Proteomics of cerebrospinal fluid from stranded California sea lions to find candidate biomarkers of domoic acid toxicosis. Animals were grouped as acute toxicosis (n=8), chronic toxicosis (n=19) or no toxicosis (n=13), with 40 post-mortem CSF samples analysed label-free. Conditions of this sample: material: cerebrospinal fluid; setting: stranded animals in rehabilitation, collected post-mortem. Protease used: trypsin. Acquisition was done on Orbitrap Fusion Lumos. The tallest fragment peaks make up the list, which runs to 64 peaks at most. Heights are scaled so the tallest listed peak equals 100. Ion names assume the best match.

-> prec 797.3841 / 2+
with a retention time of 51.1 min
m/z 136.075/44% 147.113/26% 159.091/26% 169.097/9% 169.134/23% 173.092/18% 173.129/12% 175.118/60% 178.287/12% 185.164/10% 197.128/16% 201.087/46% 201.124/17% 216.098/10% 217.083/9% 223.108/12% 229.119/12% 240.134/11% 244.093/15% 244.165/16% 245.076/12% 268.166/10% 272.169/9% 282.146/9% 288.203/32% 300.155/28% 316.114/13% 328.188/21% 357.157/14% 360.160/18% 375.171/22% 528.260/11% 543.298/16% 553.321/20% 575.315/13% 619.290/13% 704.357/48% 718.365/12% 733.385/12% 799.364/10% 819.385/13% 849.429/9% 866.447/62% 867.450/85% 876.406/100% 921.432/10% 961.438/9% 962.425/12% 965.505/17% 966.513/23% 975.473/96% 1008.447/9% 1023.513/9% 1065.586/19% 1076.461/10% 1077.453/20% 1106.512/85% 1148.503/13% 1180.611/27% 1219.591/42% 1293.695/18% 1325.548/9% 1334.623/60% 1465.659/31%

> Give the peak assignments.
173.092 (int EA-CO), 175.118 (y1), 201.087 (int EA), 201.124 (int DL-CO), 217.083 (int SE), 229.119 (int DL), 245.076 (int DE), 288.203 (y2), 316.114 (int DEA), 357.157 (b3-H2O), 360.160 (int MDL), 375.171 (b3), 575.315 (y5), 619.290 (b5), 704.357 (y6), 718.365 (b6), 819.385 (y7), 876.406 (y8), 975.473 (y9), 1106.512 (y10), 1219.591 (y11), 1334.623 (y12), 1465.659 (y13)

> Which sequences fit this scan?
1. KMDLMVGDEASELR: 99%

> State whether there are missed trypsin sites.
Uncut after K1; total 1.